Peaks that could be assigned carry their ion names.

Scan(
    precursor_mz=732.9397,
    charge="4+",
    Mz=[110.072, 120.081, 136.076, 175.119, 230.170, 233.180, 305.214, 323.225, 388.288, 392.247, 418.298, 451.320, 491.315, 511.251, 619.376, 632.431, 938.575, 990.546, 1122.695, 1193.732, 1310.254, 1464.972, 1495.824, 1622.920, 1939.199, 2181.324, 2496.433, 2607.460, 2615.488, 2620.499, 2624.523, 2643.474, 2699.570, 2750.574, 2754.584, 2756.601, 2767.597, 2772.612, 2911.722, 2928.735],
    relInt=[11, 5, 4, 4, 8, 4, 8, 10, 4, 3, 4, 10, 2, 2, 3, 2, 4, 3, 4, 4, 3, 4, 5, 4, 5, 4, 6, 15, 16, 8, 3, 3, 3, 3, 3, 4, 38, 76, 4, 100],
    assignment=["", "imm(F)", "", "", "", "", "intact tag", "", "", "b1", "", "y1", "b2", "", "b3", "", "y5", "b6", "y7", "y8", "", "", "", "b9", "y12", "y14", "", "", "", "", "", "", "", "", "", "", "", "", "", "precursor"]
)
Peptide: [+304.2071]-SVQELEAEK[+304.2071]LAAISPFRK[+304.2071]
Chance of being right: 0.90
PTMs: a TMTpro tag on the N-terminus, a TMTpro tag on K9 and a TMTpro tag on K18
Monoisotopic mass: 2927.7266 Da
Error: +1.1 ppm
Intensity explained: 39%
Source protein: NAD(P) transhydrogenase, mitochondrial (LOC103052898, A0A9F2NHG5)
Residues: 450-467
Order not shown by the fragments: L5-E6, A7-K9, A12-I13, S14-R17

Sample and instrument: The sample was prepared from Python bivittatus. Recorded for this sample: material: heart ventricle tissue; mixed: pooled feeding timepoints (TMT multiplex). Peptides were generated by digestion with trypsin. For these measurements the instrument was Q Exactive HF-X. These are deconvoluted peaks, so an ion of higher charge, the precursor included, can appear at its 1+ m/z.